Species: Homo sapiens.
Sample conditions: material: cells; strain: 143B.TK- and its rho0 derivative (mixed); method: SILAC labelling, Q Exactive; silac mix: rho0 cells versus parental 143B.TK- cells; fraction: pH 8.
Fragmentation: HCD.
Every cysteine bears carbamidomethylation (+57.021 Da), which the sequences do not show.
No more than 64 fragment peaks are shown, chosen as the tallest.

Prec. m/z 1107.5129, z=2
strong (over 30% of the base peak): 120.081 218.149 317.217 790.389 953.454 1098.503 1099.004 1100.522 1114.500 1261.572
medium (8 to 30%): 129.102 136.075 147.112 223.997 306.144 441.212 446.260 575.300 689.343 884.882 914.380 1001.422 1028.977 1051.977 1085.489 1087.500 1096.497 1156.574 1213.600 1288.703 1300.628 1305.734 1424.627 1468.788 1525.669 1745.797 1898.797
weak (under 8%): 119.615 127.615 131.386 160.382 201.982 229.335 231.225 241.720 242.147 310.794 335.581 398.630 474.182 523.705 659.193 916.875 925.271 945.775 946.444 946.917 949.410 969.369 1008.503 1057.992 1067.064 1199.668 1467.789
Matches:
1. (+42.01)-FYCKLCSLFYTNEEVAK | confident, 99%
Monoisotopic mass: 2213.0173 Da
Matched intensity: 72%
Species: Homo sapiens
Measured neutral mass: 2213.011 Da
Residues the ladder does not order: F1-C6
Identified fragments:
120.08 → immonium F
129.10 → y1-H2O
136.08 → immonium Y
147.11 → y1
218.15 → y2
317.22 → y3
446.26 → y4
474.18 → TNEE internal
575.30 → y5
689.34 → y6
790.39 → y7
884.88 → b13++
914.38 → b6
949.41 → b14++
953.45 → y8
1001.42 → b7
1096.50 → b8-H2O
1098.50 → p-H2O++
1099.00 → p-NH3++
1100.52 → y9
1114.50 → b8
1213.60 → y10
1261.57 → b9
1300.63 → y11
1424.63 → b10
1525.67 → b11